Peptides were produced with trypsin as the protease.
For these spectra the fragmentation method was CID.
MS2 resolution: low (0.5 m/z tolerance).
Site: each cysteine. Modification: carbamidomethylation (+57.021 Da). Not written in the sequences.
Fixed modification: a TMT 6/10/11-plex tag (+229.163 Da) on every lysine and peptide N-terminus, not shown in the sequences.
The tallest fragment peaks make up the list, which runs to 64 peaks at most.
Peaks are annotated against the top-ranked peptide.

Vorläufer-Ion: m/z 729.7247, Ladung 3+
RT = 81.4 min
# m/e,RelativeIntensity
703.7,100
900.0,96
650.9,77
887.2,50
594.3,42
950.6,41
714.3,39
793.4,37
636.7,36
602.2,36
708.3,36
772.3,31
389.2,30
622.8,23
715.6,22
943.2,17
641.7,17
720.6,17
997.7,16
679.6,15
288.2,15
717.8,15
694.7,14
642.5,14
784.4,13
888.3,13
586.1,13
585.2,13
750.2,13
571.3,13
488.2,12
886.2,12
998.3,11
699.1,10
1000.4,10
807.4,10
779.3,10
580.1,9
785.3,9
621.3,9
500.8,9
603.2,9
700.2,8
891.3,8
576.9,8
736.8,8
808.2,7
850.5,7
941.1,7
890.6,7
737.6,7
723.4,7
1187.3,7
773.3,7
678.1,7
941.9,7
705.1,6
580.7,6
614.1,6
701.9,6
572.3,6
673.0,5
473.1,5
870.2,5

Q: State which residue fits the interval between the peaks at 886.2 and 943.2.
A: Subtraction gives 57.0, which matches the residue mass of glycine (G) (57.0).

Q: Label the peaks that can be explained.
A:
ion	m/z
y2+ +IR	288.2
y3+ +T	389.2
y4+ +V	488.2
y5+ +N	602.2
y7+ +GI	772.3
y8+ +D	887.2
y9+ +L	1000.4
y9++	500.8
y11++ +PF	622.8
b3+ +QEV	586.1
b4+ +Q	714.3
b6+ +GD	886.2
b7+ +G	943.2
b9++ +PF	594.3
b10++ +L	650.9
b11++ +D	708.3
b12++ +G	736.8
b13++ +I	793.4
b14++ +N	850.5
b15++ +V	900.0
b16++ +T	950.6
b13-H2O++	784.4
y5-NH3+ or b9-H2O++	585.2
y5+ isotope	603.2
y7+ isotope	773.3
y8+ isotope	888.3

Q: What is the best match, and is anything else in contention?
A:
1. QEVQGDGPFLDGINVTIR 99%

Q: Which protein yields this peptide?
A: Ubiquitin-protein ligase E3C (Ube3c, Q80U95), residues 711 to 728.